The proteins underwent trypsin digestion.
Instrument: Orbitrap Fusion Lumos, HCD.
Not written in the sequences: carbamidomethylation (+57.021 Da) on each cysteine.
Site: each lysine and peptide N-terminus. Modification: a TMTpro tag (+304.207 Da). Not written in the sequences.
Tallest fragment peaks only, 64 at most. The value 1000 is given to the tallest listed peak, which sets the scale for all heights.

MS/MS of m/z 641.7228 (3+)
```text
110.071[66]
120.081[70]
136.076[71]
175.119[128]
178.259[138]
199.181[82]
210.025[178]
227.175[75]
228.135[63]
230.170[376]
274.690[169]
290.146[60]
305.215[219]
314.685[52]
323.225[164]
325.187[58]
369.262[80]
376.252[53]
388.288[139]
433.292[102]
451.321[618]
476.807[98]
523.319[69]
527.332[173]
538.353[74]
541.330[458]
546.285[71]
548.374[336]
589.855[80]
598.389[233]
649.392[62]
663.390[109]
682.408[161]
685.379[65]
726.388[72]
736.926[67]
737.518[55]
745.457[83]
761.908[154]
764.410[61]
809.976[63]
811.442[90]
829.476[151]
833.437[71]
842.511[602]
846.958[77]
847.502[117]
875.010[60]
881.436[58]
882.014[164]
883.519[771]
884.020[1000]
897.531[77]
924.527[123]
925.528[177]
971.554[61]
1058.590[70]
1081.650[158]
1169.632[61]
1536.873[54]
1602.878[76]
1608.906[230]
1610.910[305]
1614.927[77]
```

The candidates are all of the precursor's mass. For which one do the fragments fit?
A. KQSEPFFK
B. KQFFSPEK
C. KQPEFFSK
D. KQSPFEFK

A - KQSEPFFK.

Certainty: 0.99
Fragment matches: imm F at 120.081, tag ion at 305.215, b1++ at 369.262, b2++ at 433.292, y1 at 451.321, b3++ at 476.807, b4++ at 541.330, b5++ at 589.855, y2 at 598.389, b6++ at 663.390, b7++ at 736.926, b1 at 737.518, y3 at 745.457, y4 at 842.511, y5 at 971.554, y6 at 1058.590, b4 at 1081.650